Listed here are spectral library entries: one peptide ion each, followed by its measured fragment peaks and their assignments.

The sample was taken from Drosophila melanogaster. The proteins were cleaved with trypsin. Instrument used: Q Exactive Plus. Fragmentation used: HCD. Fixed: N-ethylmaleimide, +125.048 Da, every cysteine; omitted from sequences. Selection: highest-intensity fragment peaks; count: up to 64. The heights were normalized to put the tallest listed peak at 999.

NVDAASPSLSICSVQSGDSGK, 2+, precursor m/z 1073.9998
175.119	108
176.637	61
185.127	110
186.124	187 <a2>
214.118	189 <b2>
258.108	77 <DAA internal>
303.137	83
329.146	239 <b3>
357.176	74 <VDAA internal>
372.152	68
385.207	82 <SPSL internal>
400.183	238 <b4>
454.192	60 <b5-NH3>
470.260	123
471.221	235 <b5>
513.230	93
530.258	64 <a6>
550.244	114 <y6>
558.253	330 <b6>
658.316	67
678.304	118 <y7>
789.416	115
795.380	243 <y15²⁺>
797.430	60
817.073	65
839.394	70
879.897	59
884.444	116
914.432	91
1041.514	226
1054.526	67
1055.505	79
1056.486	78
1064.496	75
1064.990	118 <prec-H2O²⁺>
1066.008	76
1066.487	112
1075.611	559
1083.528	75
1085.632	62
1092.467	248 <y10>
1093.445	76
1127.521	60
1175.545	65
1176.625	61
1184.634	106
1205.540	109 <y11>
1290.581	59
1292.583	296 <y12>
1405.646	105 <y13>
1445.681	58
1492.690	80 <y14>
1569.876	75
1570.903	70
1572.723	59 <y15-NH3>
1589.749	999 <y15>
1645.863	142
1653.889	128
1658.762	138 <y16-H2O>
1669.788	66
1676.784	381 <y16>
1747.807	150 <y17>
1818.827	66 <y18>
1933.867	62 <y19>
Certainty: very high, 99%

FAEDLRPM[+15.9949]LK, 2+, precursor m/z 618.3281
86.097	127 <immonium L/I>
87.056	27
97.239	30
101.071	53
102.056	28 <immonium E>
120.081	524 <immonium F>
129.102	117 <y1-H2O>
130.086	63 <y1-NH3>
136.076	30
137.117	42
141.103	28
147.113	145 <y1>
169.097	28
186.124	276
187.144	137
191.118	360 <a2>
201.087	26 <AE internal>
214.119	152
215.139	41
219.113	370 <b2>
252.180	94
260.197	40 <y2>
263.139	46
329.146	121
343.198	35
348.156	52 <b3>
387.239	111 <y6²⁺>
417.178	40
440.287	42 <y4-CH4SO>
442.230	43
444.752	38 <y7²⁺>
463.183	82 <b4>
477.274	41 <y8-CH4SO²⁺>
488.732	28 <b8²⁺>
504.285	105 <y4>
509.274	122 <y8²⁺>
512.794	55 <y9-CH4SO²⁺>
544.793	166 <y9²⁺>
586.328	999 <prec-CH4SO²⁺>
599.325	56
609.322	86 <prec-H2O²⁺>
660.387	59 <y5>
668.350	35
698.393	86
709.470	40 <y6-CH4SO>
732.369	117 <b6>
773.472	133 <y6>
797.462	120
824.496	36 <y7-CH4SO>
888.497	107 <y7>
895.473	32
910.542	42
947.493	37
953.542	91 <y8-CH4SO>
976.455	34 <b8>
999.520	32
1017.540	190 <y8>
1020.565	25
1023.535	33
1024.577	44 <y9-CH4SO>
1025.572	215
1061.551	31 <a9>
1088.578	84 <y9>
1089.543	55 <b9>
Certainty: very high, 99%

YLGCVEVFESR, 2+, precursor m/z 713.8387
101.071	30
102.056	28 <immonium E>
110.072	70
120.081	112 <immonium F>
129.103	130
130.087	34
136.076	347 <immonium Y>
137.117	76
147.113	71
155.118	60
155.127	36
157.097	33
171.113	29
173.129	32
175.119	42 <y1>
177.103	30
185.092	28
185.128	45
185.165	98
187.144	31
199.181	36
201.124	43
205.097	33
211.181	40
213.160	60
215.139	32
239.176	35
242.149	29
244.166	33
249.160	417 <a2>
262.119	91
277.155	194 <b2>
317.161	64
334.176	164 <b3>
354.239	37
361.209	33
379.688	74
393.159	30
420.269	27
453.250	95
473.235	36
493.246	28
510.273	27
574.285	30
593.311	73
641.312	54
661.313	32
669.305	39
696.430	102
704.434	69
704.837	31 <prec-H2O²⁺>
704.935	74
740.352	29
757.368	63
758.367	999
889.409	84 <b7>
897.564	59
945.430	28
946.429	364
951.479	59
1093.498	81 <y8>
1142.719	29
1150.520	365 <y9>
1188.533	28
Certainty: high, 95%

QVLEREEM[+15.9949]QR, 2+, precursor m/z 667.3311
97.239	18
101.071	17 <a1>
102.056	19 <immonium E>
110.072	12
129.102	23
136.076	38
137.116	26
147.113	15
149.045	11
155.127	10
166.830	10
167.056	38
175.119	35 <y1>
181.097	14
185.127	14
200.139	18 <a2>
221.085	13
225.043	34
228.135	16 <b2>
229.093	15
229.118	24
232.141	15
239.095	55
240.135	10
257.161	20
258.145	41
275.171	62
285.010	21
292.129	52
299.062	31
341.018	21
347.164	12
355.070	82
359.029	384
392.182	40
409.209	15
418.996	11
429.089	136
432.704	24 <y6²⁺>
438.235	56
450.212	18 <y3>
520.240	11
551.319	24
579.256	12 <y4>
592.312	21
592.807	22
617.811	17
626.326	87
626.821	127
635.331	999 <prec-CH4SO²⁺>
649.321	35
657.830	23
658.326	243 <prec-H2O²⁺>
658.820	280 <prec-NH3²⁺>
663.558	13
663.810	16
705.411	11
884.446	12 <b7>
932.458	14
1003.492	12
1089.501	14 <y8-NH3>
Certainty: very high, 98%